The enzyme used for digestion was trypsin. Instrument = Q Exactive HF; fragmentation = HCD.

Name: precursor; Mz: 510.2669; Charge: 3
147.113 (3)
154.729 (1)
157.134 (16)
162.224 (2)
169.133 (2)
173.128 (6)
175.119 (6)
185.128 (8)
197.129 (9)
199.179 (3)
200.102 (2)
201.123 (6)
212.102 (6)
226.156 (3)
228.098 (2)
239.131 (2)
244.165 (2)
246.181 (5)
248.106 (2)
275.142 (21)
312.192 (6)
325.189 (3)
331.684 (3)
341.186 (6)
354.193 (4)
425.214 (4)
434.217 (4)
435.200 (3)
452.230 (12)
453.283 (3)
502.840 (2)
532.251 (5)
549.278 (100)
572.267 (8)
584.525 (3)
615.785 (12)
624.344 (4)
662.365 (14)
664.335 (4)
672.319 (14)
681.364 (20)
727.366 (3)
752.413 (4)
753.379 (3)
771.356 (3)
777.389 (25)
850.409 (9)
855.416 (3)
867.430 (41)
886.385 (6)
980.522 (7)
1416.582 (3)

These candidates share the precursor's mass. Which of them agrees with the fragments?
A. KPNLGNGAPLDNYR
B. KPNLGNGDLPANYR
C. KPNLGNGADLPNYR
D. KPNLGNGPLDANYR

Which one? C, KPNLGNGADLPNYR.

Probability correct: 99%
Annotation: y1 = 175.119 | y3 = 452.230 | y4 = 549.278 | y4^2 = 275.142 | y5 = 662.365 | y5^2 = 331.684 | y6 = 777.389 | b2 = 226.156 | b4 = 453.283 | b6 = 624.344 | b7 = 681.364 | b7^2 = 341.186 | b8 = 752.413 | b9 = 867.430 | b9^2 = 434.217 | b10 = 980.522 | y3-NH3 = 435.200 | y4-NH3 = 532.251 | b7-NH3 = 664.335 | b9-NH3 = 850.409 | b9-H2O^2 = 425.214 | int. PN = 212.102 | int. PNL = 325.189